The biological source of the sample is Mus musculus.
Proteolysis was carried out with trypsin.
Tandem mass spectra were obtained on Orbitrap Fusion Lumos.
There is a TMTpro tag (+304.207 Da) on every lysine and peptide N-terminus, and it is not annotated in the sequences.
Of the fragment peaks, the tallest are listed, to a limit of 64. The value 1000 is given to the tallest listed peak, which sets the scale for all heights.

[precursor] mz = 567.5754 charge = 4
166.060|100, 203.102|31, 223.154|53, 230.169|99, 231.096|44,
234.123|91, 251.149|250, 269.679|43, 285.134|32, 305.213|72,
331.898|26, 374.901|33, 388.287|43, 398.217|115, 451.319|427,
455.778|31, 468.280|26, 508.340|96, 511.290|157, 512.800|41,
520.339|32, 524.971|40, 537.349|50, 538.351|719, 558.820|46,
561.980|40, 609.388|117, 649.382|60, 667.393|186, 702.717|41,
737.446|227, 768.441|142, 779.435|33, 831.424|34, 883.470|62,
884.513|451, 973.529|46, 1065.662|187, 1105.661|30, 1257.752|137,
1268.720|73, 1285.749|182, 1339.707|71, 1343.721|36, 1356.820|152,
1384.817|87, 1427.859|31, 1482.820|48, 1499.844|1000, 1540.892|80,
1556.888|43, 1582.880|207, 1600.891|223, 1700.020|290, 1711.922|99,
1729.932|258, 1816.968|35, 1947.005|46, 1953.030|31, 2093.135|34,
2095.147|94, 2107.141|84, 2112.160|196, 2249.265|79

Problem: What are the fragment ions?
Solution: 451.32 = y1 +K, 538.35 = y2 +S, 269.68 = y2^2, 667.39 = y3 +E, 768.44 = y4 +T, 883.47 = y5 +D, 1065.66 = b4, 374.90 = b5^3 +G, 1285.75 = b6 +Y, 1384.82 = b7 +V, 1499.84 = b8 +D, 1600.89 = b9 +T, 1729.93 = b10 +E, 1816.97 = b11 +S, 520.34 = y2-H2O, 649.38 = y3-H2O, 1105.66 = b5-NH3, 1268.72 = b6-NH3, 1482.82 = b8-NH3, 1582.88 = b9-H2O, 1711.92 = b10-H2O, 1257.75 = a6, 1356.82 = a7, 203.10 = int(TE-CO), 231.10 = int(TE), 305.21 = cleaved tag

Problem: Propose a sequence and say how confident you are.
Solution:
  KRGDGYVDTESK: very strong

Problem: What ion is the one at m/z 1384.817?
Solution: m/z 1384.817, ion b7, the first 7 residues (KRGDGYV), charge 1+.

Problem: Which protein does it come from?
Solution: Selenoprotein W (Selenow, P63300), residues 61 to 72.

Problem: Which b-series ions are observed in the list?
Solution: b4, b5, b6, b7, b8, b9, b10 and b11.

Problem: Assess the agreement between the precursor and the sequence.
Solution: Computed m/z 567.5758, giving -0.6 ppm error.